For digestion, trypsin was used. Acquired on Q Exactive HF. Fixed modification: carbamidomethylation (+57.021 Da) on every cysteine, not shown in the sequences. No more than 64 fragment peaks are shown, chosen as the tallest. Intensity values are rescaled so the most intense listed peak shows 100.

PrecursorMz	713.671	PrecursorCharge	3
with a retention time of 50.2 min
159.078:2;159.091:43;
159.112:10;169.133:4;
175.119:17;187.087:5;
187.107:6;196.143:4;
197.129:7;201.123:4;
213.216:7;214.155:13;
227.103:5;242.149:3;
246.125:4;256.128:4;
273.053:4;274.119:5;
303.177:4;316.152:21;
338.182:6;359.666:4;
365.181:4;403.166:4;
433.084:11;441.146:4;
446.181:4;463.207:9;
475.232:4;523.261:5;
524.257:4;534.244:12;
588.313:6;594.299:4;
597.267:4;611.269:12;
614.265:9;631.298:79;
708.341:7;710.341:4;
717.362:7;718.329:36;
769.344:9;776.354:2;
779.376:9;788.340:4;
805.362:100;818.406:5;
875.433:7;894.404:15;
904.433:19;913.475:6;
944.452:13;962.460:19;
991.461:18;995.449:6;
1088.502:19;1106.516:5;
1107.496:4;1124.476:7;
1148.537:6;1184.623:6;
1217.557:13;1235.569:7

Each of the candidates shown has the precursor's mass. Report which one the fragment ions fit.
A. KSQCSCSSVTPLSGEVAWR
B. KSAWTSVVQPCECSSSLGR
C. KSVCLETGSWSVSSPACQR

The answer is KSVCLETGSWSVSSPACQR, option C. Matches among the b and y ions: 3 for A, 1 for B and 19 for C.

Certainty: 0.99
Matched peaks: [(159.091, "imm W"), (159.112, "internal-SV-CO"), (175.119, "y(1)"), (187.107, "internal-SV"), (246.125, "internal-CL-CO"), (256.128, "internal-SPA"), (274.119, "internal-CL"), (303.177, "y(2)"), (316.152, "y(5)²⁺"), (359.666, "y(6)²⁺"), (403.166, "internal-CLE"), (446.181, "y(3)-NH3"), (463.207, "y(3)"), (475.232, "b(4)"), (534.244, "y(4)"), (588.313, "b(5)"), (614.265, "y(5)-NH3"), (631.298, "y(5)"), (717.362, "b(6)"), (718.329, "y(6)"), (788.340, "y(7)-NH3"), (805.362, "y(7)"), (818.406, "b(7)"), (875.433, "b(8)"), (904.433, "y(8)"), (944.452, "b(9)-H2O"), (962.460, "b(9)"), (991.461, "y(9)"), (1148.537, "b(10)"), (1217.557, "b(11)-H2O"), (1235.569, "b(11)")]